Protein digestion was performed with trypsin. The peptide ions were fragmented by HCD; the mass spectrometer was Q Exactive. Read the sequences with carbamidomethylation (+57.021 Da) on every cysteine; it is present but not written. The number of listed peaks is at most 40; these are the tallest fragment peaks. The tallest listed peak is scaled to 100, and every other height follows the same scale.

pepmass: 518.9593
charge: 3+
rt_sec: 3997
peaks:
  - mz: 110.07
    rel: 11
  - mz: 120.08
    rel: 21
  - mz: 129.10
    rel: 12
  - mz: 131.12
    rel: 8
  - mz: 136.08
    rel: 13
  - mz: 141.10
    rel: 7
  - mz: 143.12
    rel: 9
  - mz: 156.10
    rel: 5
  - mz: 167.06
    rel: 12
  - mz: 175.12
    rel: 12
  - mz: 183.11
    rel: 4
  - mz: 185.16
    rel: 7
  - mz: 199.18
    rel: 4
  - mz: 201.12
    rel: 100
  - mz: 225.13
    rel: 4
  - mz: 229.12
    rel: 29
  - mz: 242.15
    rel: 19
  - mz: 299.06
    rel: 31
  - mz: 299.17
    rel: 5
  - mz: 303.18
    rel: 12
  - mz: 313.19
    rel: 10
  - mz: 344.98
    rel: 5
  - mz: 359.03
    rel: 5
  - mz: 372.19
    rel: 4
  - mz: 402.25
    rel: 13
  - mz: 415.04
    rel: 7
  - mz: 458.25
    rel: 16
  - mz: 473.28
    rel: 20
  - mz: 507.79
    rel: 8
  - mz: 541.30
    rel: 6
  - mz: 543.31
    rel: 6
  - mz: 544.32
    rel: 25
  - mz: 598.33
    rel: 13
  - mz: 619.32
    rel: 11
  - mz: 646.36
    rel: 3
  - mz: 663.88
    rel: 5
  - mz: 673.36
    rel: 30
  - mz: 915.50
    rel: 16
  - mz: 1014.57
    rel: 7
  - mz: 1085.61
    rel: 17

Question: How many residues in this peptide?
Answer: A total of 13 residues.

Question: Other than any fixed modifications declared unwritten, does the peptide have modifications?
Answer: Yes. Mods: a diglycine remnant of ubiquitin on K7.

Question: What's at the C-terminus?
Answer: Arginine, symbol R.

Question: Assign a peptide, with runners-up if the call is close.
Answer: DILQAVK(+114.04)EAAVQR - 99%

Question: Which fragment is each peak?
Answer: y(1) 175.12, a(2) 201.12, b(2) 229.12, LQ internal 242.15, QAV internal 299.17, y(2) 303.18, LQA internal 313.19, K(+114.04)E internal 372.19, y(3) 402.25, y(7)²⁺ 458.25, y(4) 473.28, y(8)²⁺ 507.79, b(5) 541.30, y(9)²⁺ 543.31, y(5) 544.32, y(10)-H2O²⁺ 598.33, y(11)²⁺ 663.88, y(6) 673.36, y(7) 915.50, y(8) 1014.57, y(9) 1085.61

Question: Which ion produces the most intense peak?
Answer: m/z 201.12: a(2), the first 2 residues (DI), charge 1+, minus CO.

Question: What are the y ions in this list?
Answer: y1, y2, y3, y4, y5, y6, y7, y8, y9 and y11.

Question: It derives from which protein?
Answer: Protein Niban 2 (Niban2, Q8R1F1), residues 548 to 560.